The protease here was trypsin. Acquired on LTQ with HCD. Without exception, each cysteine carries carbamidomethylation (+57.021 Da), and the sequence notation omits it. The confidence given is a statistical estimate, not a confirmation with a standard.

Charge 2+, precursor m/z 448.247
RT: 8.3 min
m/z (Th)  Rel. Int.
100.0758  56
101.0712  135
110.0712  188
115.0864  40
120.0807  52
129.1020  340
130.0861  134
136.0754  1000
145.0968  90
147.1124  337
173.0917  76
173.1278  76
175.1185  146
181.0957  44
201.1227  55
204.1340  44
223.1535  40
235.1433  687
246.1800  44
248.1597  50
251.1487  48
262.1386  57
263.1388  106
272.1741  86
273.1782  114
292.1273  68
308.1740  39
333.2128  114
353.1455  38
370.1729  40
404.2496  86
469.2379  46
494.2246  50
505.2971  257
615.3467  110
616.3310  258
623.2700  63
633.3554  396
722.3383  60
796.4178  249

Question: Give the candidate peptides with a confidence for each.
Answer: VYQTASVK 99%

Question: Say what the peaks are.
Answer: 136.0754 [imm Y], 235.1433 [a2], 633.3554 [y6], 129.1020 [y1-H2O], 147.1124 [y1], 616.3310 [y6-NH3], 505.2971 [y5], 796.4178 [y7], 101.0712 [imm Q], 130.0861 [y1-NH3], 333.2128 [y3], 615.3467 [y6-H2O], 263.1388 [b2], 145.0968 [internal TA-CO], 404.2496 [y4], 173.0917 [internal TA], 292.1273 [internal YQ], 246.1800 [y2], 308.1740 [y6-H2O^2]

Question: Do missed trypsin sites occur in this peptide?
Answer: It has none.

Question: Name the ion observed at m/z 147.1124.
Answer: The signal at m/z 147.1124 is annotated y1: the last residue (K), charge 1+.

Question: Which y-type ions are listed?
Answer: y1, y2, y3, y4, y5, y6 and y7.

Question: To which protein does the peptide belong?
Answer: Pre-mRNA-processing factor 19 homolog 2 (PRP19B, O22785), residues 458 to 465 (shared; other genes: 2).